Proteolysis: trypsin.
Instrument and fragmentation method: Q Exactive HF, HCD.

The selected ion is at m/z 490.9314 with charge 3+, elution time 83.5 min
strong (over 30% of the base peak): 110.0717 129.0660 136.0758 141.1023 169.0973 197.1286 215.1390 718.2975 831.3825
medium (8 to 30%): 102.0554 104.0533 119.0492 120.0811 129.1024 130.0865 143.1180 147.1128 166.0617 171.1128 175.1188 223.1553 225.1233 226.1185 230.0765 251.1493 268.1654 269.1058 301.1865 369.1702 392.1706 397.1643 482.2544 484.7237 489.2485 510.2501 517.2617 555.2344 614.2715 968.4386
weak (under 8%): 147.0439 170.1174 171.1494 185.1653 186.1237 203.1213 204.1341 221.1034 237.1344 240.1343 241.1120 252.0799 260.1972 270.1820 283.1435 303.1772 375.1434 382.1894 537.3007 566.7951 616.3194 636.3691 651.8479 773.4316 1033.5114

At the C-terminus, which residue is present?
Lysine, i.e. K.

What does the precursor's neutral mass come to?
1469.772 Da, which is the difference m/z − 1.00728 multiplied by 3.

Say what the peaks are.
147.1128 = y1 +K | 260.1972 = y2 +I | 537.3007 = y4 +NY | 636.3691 = y5 +V | 773.4316 = y6 +H | 1033.5114 = y8 +ME | 517.2617 = y8++ | 566.7951 = y9++ +V | 651.8479 = y11++ +AV | 169.0973 = b2 +AP | 240.1343 = b3 +A | 129.1024 = y1-H2O | 130.0865 = y1-NH3 | 141.1023 = a2 | 268.1654 = internal-PAV | 270.1820 = internal-AVV | 102.0554 = Imm-E | 104.0533 = Imm-M | 110.0717 = Imm-H | 136.0758 = Imm-Y

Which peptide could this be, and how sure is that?
APAVVMEHVNYIK
Reliability: confident

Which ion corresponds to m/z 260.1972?
The annotation at m/z 260.1972 is y2, which stands for the last 2 residues (IK), charge 1+.

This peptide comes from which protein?
Nucleolar protein 16 (CELE_F49E2.5, A0A4V0IKJ7, Caenorhabditis elegans), residues 1210 to 1222.

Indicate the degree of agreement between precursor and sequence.
Calc. m/z 490.9306, error +1.6 ppm.

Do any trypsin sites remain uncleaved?
Zero.